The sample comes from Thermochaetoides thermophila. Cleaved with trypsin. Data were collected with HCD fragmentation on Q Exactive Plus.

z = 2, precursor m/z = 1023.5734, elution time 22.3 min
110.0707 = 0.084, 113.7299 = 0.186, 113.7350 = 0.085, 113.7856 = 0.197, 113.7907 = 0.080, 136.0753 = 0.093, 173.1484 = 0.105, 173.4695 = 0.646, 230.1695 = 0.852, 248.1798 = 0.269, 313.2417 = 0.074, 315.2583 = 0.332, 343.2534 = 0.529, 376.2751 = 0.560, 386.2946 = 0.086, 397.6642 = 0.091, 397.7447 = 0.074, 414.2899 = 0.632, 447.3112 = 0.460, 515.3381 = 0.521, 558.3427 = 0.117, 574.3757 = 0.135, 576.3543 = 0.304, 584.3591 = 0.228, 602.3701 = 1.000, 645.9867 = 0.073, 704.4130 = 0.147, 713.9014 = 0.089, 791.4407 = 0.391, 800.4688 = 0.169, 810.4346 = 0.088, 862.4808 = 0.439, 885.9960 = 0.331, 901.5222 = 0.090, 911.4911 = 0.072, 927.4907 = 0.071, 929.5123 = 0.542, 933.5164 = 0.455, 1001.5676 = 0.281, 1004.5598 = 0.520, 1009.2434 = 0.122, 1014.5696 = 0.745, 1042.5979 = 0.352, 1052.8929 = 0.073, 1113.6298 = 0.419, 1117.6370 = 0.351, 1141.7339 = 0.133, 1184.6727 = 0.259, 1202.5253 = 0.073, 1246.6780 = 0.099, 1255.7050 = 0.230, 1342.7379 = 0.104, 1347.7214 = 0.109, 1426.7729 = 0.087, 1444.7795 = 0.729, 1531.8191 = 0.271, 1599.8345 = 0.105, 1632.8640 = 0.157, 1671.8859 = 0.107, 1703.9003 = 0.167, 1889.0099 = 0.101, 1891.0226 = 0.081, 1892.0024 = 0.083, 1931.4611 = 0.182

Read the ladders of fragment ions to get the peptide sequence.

In neutral form, the 2+ precursor at m/z 1023.5734 has a mass of 2045.132 Da.

y series, read from the C-terminus, starting from water plus a proton (19.018):
y1 376.2751: +357.2573 = K(+229.16)
y2 447.3112: +71.0361 = A
y3 576.3543: +129.0431 = E
y4 704.4130: +128.0587 = Q
y5 791.4407: +87.0277 = S
y6 862.4808: +71.0401 = A
y7 933.5164: +71.0356 = A
y8 1004.5598: +71.0434 = A
y9 1117.6370: +113.0772 = L/I
y10 1246.6780: +129.0410 = E
y11 1347.7214: +101.0434 = T
y12 1444.7795: +97.0581 = P
y13 1531.8191: +87.0396 = S
y14 1632.8640: +101.0449 = T
y15 1703.9003: +71.0363 = A
MH+ minus the last y ion: 342.24 = L/I with the terminal +229.16

b fragments, read from the N-terminus, starting with one proton (1.007):
b1 343.2534: +342.2461 = L/I with the terminal +229.16
b2 414.2899: +71.0365 = A
b3 515.3381: +101.0482 = T
b4 602.3701: +87.0320 = S
b6 800.4688: +198.0987 = possibly P + T (order not shown)
b7 929.5123: +129.0435 = E
b8 1042.5979: +113.0856 = L/I
b9 1113.6298: +71.0319 = A
b10 1184.6727: +71.0429 = A
b11 1255.7050: +71.0323 = A
b12 1342.7379: +87.0329 = S
b14 1599.8345: +257.0966 = possibly A + W, or C(+57.02) + P, or E + Q (order not shown)
Spacing between the final b ion and MH+ minus water: 428.29 = possibly A + K(+229.16) (order not shown)

Answer: the peptide is [+229.1629]-LATSPTELAAASQEAK[+229.1629], with calculated mass 2045.141 Da. Caveat: nothing in these steps tells L from I.

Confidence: 99%
Fragment assignments: 376.2751 [y1]; 447.3112 [y2]; 576.3543 [y3]; 704.4130 [y4]; 791.4407 [y5]; 862.4808 [y6]; 933.5164 [y7]; 1004.5598 [y8]; 1117.6370 [y9]; 1246.6780 [y10]; 1347.7214 [y11]; 1444.7795 [y12]; 1531.8191 [y13]; 1632.8640 [y14]; 1703.9003 [y15]; 343.2534 [b1]; 414.2899 [b2]; 515.3381 [b3]; 602.3701 [b4]; 800.4688 [b6]; 929.5123 [b7]; 1042.5979 [b8]; 1113.6298 [b9]; 1184.6727 [b10]; 1255.7050 [b11]; 1342.7379 [b12]; 1599.8345 [b14]; 558.3427 [y3-H2O]; 1426.7729 [y12-H2O]; 584.3591 [b4-H2O]; 315.2583 [a1]; 386.2946 [a2]; 574.3757 [a4]; 901.5222 [a7]; 1014.5696 [p-H2O++]; 230.1695 [whole tag]